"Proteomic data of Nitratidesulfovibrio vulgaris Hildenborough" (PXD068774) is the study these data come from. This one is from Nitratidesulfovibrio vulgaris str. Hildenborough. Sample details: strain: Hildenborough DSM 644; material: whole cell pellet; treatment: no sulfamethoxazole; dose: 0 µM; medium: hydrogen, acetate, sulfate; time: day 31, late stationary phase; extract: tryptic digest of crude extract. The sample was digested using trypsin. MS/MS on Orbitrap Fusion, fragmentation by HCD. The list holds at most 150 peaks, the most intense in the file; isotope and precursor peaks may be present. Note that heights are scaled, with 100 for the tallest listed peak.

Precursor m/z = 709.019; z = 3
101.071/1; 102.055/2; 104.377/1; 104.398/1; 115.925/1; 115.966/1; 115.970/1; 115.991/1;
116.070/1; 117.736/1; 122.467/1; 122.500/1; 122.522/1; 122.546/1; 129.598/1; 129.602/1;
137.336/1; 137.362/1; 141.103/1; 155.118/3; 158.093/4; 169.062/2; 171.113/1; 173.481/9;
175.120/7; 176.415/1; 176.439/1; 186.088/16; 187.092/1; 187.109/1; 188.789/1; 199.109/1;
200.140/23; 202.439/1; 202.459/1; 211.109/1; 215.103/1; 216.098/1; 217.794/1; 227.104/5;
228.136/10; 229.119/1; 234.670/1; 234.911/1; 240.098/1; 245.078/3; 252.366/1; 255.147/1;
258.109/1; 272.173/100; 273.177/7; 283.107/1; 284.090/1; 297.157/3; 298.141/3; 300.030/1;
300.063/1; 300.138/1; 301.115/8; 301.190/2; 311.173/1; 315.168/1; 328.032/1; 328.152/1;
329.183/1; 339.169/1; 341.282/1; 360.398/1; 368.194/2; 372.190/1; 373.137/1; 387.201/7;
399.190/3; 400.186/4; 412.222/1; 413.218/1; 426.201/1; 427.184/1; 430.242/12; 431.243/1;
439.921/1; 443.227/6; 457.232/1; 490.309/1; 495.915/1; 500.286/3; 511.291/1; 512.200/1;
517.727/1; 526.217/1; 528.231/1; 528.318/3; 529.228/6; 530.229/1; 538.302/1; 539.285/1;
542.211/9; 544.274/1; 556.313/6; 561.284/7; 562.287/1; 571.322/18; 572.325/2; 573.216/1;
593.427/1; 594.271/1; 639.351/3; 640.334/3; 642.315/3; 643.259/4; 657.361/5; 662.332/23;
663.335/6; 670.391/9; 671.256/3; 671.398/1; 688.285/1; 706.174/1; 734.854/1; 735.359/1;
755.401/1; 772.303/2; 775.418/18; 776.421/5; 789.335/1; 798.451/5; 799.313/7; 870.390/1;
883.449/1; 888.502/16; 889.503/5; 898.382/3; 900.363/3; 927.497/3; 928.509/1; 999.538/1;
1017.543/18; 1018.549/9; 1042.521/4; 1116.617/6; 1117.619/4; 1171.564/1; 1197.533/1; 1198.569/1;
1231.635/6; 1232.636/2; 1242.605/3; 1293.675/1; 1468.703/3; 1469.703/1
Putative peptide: NISAGITPEAEDEQVAIDPR (confidence 0.99)
Modified residues: none
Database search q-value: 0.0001
From protein: Transcriptional regulator, putative (DVU_3084, Q726M2)
Species: Nitratidesulfovibrio vulgaris
Fragment matches: y1 at 175.120, y2 at 272.173, y3 at 387.201, y4 at 500.286, y5 at 571.322, y6 at 670.391, y7 at 798.451, y8 at 927.497, y9 at 1042.521, y10 at 1171.564, y11 at 1242.605, y13 at 1468.703, y13 2+ at 734.854, b2 at 228.136, b3 at 315.168, b5 at 443.227, b6 at 556.313, b7 at 657.361, b9 at 883.449, b12 at 1198.569, y1-NH3 at 158.093, y2-NH3 at 255.147, b2-NH3 at 211.109, b3-H2O at 297.157, b3-NH3 at 298.141, b4-H2O at 368.194, b5-NH3 at 426.201, b6-H2O at 538.302, b6-NH3 at 539.285, b7-H2O at 639.351, b7-NH3 at 640.334, a2 at 200.140, a6 at 528.318, int(GI) at 171.113, int(TP) at 199.109, int(SAG) at 216.098, int(PE) at 227.104, int(ID) at 229.119, int(EQ-H2O) at 240.098, int(ED) at 245.078, int(EQ) at 258.109, int(TPE) at 328.152, int(ISAG) at 329.183, int(DEQ) at 373.137, int(TPEA) at 399.190, int(PEAE) at 427.184, int(PEAED) at 542.211, int(PEAEDE) at 671.256, immonium Q at 101.071, immonium E at 102.055, y2 iso1 at 273.177, y5 iso1 at 572.325, y6 iso1 at 671.398, y13 2+ iso1 at 735.359, y8 iso1 at 928.509, y13 iso1 at 1469.703
Looks chimeric with: NADVELITMPSAR/2 at m/z 708.86, with b2 at 186.088, b3 at 301.115, b4 at 400.186, y4 at 430.242, b5 at 529.228, y5 at 561.284, b6 at 642.315, y6 at 662.332, b7 at 755.401, y7 at 775.418, y8 at 888.502, y9 at 1017.543, y10 at 1116.617, y11 at 1231.635